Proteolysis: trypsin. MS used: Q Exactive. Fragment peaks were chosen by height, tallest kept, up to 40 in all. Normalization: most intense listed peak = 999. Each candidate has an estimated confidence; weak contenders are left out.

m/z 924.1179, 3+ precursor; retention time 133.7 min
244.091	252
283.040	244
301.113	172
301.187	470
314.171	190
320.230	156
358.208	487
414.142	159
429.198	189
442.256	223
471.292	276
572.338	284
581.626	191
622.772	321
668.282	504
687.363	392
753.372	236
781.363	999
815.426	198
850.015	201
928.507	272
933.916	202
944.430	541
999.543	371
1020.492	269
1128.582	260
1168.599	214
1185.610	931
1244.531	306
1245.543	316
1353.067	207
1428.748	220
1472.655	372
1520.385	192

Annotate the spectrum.
301.19 is y(3), 358.21 is y(4), 471.29 is y(5), 572.34 is y(6), 687.36 is y(7), 815.43 is y(8), 928.51 is y(9), 999.54 is y(10), 1128.58 is y(11), 1185.61 is y(12), 668.28 is b(6), 781.36 is b(7), 944.43 is b(8), 1244.53 is b(11), 622.77 is b(11)(2+), 1472.66 is b(13), 753.37 is a(7), 244.09 is internal NE, 301.11 is internal GNE, 314.17 is internal EAL, 429.20 is internal EIGE, 1245.54 is b(11) M+1

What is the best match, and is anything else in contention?
HIDC(cam)AAIYGNEVEIGEALQDTLGPGK (confidence 99%)